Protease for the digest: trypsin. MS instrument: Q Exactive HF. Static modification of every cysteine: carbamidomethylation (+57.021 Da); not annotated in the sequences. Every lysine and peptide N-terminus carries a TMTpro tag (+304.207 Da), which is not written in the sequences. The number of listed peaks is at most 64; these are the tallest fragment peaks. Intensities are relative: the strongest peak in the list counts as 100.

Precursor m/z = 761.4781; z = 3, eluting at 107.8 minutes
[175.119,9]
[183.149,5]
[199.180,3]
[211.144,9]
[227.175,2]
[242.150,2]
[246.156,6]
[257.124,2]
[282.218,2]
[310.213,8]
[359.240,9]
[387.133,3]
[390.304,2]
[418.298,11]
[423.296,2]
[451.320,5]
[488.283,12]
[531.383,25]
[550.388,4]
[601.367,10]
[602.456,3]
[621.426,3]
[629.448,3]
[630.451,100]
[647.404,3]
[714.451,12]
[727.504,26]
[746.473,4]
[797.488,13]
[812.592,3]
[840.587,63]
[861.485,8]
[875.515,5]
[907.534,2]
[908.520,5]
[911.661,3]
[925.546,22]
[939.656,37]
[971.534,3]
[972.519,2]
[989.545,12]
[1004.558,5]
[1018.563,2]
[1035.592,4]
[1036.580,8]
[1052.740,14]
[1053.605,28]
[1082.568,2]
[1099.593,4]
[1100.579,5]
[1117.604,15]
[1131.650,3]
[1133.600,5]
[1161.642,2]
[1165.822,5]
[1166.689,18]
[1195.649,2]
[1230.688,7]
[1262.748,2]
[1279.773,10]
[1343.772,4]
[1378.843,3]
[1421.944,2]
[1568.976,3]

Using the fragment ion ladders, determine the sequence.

Neutral precursor mass: 2281.412 Da, from m/z 761.4781 at charge 3+.

y series | from C-terminus | start H2O + H+ (19.018):
y1 175.119: +156.101 = R
y2 246.156: +71.037 = A
y3 359.240: +113.084 = L/I
y4 488.283: +129.043 = E
y5 601.367: +113.084 = L/I
y6 714.451: +113.084 = L/I
y7 861.485: +147.034 = M(+15.99)
y8 989.545: +128.060 = Q
y9 1117.604: +128.059 = Q
y10 1230.688: +113.084 = L/I
y11 1343.772: +113.084 = L/I
What remains between the final y ion and the whole peptide (MH+)? 938.65 = a gap, left open

b series read N-terminus first; origin at a proton (1.007):
b1 418.298: +417.291 = L/I with the terminal +304.21
b2 531.383: +113.085 = L/I
b3 630.451: +99.068 = V
b4 727.504: +97.053 = P
b5 840.587: +113.083 = L/I
b6 939.656: +99.069 = V
b7 1052.740: +113.084 = L/I
b8 1165.822: +113.082 = L/I
b10 1421.944: +256.122 = maybe Q + Q
b11 1568.976: +147.032 = M(+15.99)

Match = ILVPLVLLQQM(+15.99)LLELAR, mass (calc.) = 2281.413 Da. The steps do not tell L from I, so the letters chosen there are not shown by the ladders.

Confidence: very high
Ions assigned:
175.119 → y1
183.149 → internal-PL-28
199.180 → internal-LL-28
211.144 → internal-PL
227.175 → internal-LL
242.150 → internal-LQ
246.156 → y2
257.124 → internal-QQ
310.213 → internal-LVP
359.240 → y3
390.304 → a1
418.298 → b1
423.296 → internal-LVPL
488.283 → y4
531.383 → b2
601.367 → y5
602.456 → a3
630.451 → b3
714.451 → y6
727.504 → b4
797.488 → y7-64
812.592 → a5
840.587 → b5
861.485 → y7
911.661 → a6
925.546 → y8-64
939.656 → b6
971.534 → y8-18
972.519 → y8-17
989.545 → y8
1052.740 → b7
1053.605 → y9-64
1099.593 → y9-18
1100.579 → y9-17
1117.604 → y9
1165.822 → b8
1166.689 → y10-64
1230.688 → y10
1279.773 → y11-64
1343.772 → y11
1378.843 → y12-64
1421.944 → b10
1568.976 → b11